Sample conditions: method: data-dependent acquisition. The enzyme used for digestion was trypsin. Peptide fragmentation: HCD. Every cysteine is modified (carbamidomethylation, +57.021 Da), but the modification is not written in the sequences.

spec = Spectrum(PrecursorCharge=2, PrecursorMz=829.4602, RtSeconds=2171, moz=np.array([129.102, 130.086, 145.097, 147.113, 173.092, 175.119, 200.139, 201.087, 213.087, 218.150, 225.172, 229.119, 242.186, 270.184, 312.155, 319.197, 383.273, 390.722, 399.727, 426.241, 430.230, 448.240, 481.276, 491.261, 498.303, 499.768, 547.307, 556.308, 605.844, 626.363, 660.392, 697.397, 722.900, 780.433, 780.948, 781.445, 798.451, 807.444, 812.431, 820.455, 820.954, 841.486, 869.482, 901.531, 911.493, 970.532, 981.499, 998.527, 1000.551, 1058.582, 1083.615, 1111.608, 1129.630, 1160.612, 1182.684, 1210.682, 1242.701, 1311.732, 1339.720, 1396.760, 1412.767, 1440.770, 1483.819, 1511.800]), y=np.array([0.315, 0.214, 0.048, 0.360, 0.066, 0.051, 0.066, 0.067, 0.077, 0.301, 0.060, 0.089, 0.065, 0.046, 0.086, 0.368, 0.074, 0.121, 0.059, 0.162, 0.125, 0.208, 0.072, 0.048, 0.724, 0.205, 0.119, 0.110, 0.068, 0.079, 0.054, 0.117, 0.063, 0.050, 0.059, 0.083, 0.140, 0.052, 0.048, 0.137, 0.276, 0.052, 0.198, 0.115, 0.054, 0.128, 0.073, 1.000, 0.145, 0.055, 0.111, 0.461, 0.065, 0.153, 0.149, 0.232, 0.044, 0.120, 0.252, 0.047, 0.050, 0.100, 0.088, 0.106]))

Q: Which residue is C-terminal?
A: Lysine (K)

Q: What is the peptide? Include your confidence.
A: RLIDQATAEIVETAK (99%)

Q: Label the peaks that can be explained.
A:
y1	147.113
y2	218.150
y3	319.197
y4	448.240
y5	547.307
y6	660.392
y11	1160.612
b3	383.273
b4	498.303
b5	626.363
b6	697.397
b7	798.451
b7 2+	399.727
b8	869.482
b9	998.527
b9 2+	499.768
b10	1111.608
b10 2+	556.308
b11	1210.682
b11 2+	605.844
b12	1339.720
b13	1440.770
b14	1511.800
y1-H2O	129.102
y1-NH3	130.086
y2-H2O	200.139
y4-H2O	430.230
b4-NH3	481.276
b7-H2O	780.433
b7-H2O 2+	390.722
b8-H2O 2+	426.241
b9-NH3	981.499
a8	841.486
a9	970.532
a10	1083.615
a11	1182.684
a12	1311.732
a13	1412.767
a14	1483.819
precursor-H2O 2+	820.455
precursor-NH3 2+	820.954
internal AT-CO	145.097
internal AT	173.092
internal AE	201.087
internal ID	229.119

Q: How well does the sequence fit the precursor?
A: Expected m/z 829.4596; deviation +0.7 ppm.

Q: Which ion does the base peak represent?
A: m/z 998.527, ion b9, the first 9 residues (RLIDQATAE), charge 1+.